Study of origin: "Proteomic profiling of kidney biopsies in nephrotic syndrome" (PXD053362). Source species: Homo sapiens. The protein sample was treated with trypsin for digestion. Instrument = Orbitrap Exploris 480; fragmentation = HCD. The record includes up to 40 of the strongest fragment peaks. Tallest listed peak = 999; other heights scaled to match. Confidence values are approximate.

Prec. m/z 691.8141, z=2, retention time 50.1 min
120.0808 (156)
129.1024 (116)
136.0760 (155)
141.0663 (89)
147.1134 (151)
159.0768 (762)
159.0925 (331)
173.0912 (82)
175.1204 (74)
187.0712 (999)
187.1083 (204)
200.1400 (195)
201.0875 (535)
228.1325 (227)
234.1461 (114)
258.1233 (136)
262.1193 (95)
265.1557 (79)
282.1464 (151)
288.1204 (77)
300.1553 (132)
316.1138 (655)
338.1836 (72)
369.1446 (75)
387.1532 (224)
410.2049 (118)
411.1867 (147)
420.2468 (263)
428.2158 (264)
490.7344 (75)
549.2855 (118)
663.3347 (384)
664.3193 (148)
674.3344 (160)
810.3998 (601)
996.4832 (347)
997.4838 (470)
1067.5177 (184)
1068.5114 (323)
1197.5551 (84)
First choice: DAEAWFNEK(cm)SK [0.75]
Measured neutral mass: 1381.614 Da
Peak annotations:
187.0712,b2+
159.0768,a2+
316.1138,b3+
810.3998,y6+
201.0875,internal AE
663.3347,y5+
996.4832,y7+
159.0925,Imm-W
420.2468,y3+
387.1532,b4+
1067.5177,y8+
120.0808,Imm-F
147.1134,y1+
258.1233,internal AW
549.2855,y4+
129.1024,y1-H2O+
234.1461,y2+
262.1193,internal FN
173.0912,internal AE-CO
288.1204,a3+
369.1446,b4-H2O+